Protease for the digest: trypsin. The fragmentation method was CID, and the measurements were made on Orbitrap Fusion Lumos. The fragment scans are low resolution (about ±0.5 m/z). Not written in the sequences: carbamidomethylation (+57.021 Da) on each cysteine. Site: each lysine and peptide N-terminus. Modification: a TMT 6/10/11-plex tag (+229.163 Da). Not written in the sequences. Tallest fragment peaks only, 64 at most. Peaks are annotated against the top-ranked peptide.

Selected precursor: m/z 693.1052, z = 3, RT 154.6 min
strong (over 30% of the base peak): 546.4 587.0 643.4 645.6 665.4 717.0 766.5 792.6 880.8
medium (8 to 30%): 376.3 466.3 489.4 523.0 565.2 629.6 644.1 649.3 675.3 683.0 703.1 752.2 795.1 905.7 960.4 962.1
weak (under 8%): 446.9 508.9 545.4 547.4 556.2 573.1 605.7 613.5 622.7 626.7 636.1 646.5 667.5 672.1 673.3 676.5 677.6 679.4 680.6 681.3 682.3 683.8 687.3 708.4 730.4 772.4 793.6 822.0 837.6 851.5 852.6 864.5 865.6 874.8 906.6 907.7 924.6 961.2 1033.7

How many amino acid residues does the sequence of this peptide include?
It has 12 residues.

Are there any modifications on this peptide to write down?
No, there is none to report.

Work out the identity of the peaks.
376.3 = y1 +K | 489.4 = y2 +L | 546.4 = y3 +G | 645.6 = y4 +V | 792.6 = y5 +F | 905.7 = y6 +L | 1033.7 = y7 +Q | 466.3 = b4++ | 523.0 = b5++ +I | 587.0 = b6++ +Q | 643.4 = b7++ +L | 717.0 = b8++ +F | 766.5 = b9++ +V | 795.1 = b10++ +G | 851.5 = b11++ +L | 547.4 = y3 13C | 646.5 = y4 13C | 793.6 = y5 13C | 906.6 = y6 13C

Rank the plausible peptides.
KETNIQLFVGLK (99%)

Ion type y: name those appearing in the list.
y1, y2, y3, y4, y5, y6 and y7.

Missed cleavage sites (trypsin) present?
1, namely after K1.

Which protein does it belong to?
Selenocysteine-specific elongation factor (EEFSEC, P57772), residues 496 to 507.